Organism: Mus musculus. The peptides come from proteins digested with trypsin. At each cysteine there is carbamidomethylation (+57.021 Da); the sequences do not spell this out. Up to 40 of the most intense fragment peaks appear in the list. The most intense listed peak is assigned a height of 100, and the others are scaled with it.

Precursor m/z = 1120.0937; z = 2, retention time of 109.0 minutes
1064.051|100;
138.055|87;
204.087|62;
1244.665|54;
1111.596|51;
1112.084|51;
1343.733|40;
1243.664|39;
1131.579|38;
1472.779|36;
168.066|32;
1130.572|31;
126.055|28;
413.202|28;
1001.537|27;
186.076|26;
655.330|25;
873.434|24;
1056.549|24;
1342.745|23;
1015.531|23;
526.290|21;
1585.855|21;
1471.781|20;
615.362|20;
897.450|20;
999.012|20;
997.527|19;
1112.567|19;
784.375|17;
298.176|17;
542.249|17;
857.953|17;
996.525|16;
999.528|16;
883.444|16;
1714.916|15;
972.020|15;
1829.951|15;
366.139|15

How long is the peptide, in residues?
The peptide is 20 residues long.

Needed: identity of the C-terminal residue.
Residue: lysine (K).

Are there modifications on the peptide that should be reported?
No.

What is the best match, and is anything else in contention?
IPSLDELEVIEKEEAGSRPK
Confidence: 0.99
Competing matches: none close

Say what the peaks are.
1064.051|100 [?];
138.055|87 [?];
204.087|62 [?];
1244.665|54 [y11 isotope];
1111.596|51 [parent-NH3++];
1112.084|51 [?];
1343.733|40 [?];
1243.664|39 [y11];
1131.579|38 [y10 isotope];
1472.779|36 [y13 isotope];
168.066|32 [?];
1130.572|31 [y10];
126.055|28 [?];
413.202|28 [PSLD internal];
1001.537|27 [y9];
186.076|26 [?];
655.330|25 [b6];
873.434|24 [y8];
1056.549|24 [?];
1342.745|23 [y12];
1015.531|23 [?];
526.290|21 [b5];
1585.855|21 [?];
1471.781|20 [y13];
615.362|20 [y6];
897.450|20 [b8];
999.012|20 [?];
997.527|19 [b9 isotope];
1112.567|19 [y10-H2O];
784.375|17 [?];
298.176|17 [b3];
542.249|17 [PSLDE internal];
857.953|17 [?];
996.525|16 [b9];
999.528|16 [?];
883.444|16 [?];
1714.916|15 [?];
972.020|15 [?];
1829.951|15 [?];
366.139|15 [?]

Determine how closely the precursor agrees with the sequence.
The calculated m/z comes out at 1120.0944, for an error of -0.7 ppm.

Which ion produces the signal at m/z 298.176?
The annotation at m/z 298.176 is b3, which stands for the first 3 residues (IPS), charge 1+.